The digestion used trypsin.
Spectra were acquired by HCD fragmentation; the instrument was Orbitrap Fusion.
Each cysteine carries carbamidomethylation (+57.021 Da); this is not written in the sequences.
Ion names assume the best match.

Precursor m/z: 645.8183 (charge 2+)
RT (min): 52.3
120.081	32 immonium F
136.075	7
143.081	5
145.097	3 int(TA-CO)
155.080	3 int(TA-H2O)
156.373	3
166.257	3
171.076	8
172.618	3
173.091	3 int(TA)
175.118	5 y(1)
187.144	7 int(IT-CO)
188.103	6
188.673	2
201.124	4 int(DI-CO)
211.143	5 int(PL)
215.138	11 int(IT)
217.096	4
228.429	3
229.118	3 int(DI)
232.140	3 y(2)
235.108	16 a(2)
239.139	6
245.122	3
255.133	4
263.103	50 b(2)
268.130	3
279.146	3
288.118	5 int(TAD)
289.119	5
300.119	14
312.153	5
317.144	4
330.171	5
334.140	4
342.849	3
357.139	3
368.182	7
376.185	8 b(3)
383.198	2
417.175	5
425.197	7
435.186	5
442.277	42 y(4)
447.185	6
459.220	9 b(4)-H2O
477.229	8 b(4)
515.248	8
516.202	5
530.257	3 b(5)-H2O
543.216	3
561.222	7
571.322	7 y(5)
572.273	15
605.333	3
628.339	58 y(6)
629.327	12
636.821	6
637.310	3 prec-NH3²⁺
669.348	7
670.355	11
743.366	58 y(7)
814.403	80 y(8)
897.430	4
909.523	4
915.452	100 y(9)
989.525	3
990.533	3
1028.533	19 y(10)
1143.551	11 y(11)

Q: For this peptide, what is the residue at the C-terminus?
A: It is arginine (R).

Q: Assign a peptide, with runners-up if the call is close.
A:
#1 FDITADGEPLGR - 0.99

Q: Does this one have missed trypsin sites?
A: No missed sites.